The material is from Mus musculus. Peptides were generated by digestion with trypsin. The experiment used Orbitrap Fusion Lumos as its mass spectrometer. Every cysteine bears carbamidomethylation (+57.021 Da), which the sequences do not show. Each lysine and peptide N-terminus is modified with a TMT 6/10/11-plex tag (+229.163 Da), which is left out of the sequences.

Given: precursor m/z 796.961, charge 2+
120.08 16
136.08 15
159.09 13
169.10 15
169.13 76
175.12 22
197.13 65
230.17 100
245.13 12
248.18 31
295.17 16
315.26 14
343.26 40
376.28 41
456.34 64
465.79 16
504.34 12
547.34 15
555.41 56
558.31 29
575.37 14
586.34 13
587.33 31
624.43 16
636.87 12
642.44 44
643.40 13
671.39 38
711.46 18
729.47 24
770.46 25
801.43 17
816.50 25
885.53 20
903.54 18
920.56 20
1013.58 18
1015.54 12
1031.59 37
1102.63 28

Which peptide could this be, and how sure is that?
1) LIVSSSSQAPVIY (0.99)

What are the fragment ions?
* 136.08 = imm(Y)
* 169.10 = int(AP)
* 169.13 = int(PV-CO)
* 197.13 = int(PV)
* 230.17 = tag ion
* 295.17 = y(2)
* 315.26 = a(1)
* 343.26 = b(1)
* 456.34 = b(2)
* 555.41 = b(3)
* 624.43 = b(4)-H2O
* 642.44 = b(4)
* 711.46 = b(5)-H2O
* 729.47 = b(5)
* 816.50 = b(6)
* 885.53 = b(7)-H2O
* 903.54 = b(7)
* 1013.58 = b(8)-H2O
* 1031.59 = b(8)
* 1102.63 = b(9)

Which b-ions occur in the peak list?
b1, b2, b3, b4, b5, b6, b7, b8 and b9.

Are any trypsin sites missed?
The peptide contains none.

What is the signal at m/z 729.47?
mz=729.47; ion=b(5); description=the first 5 residues (LIVSS), charge 1+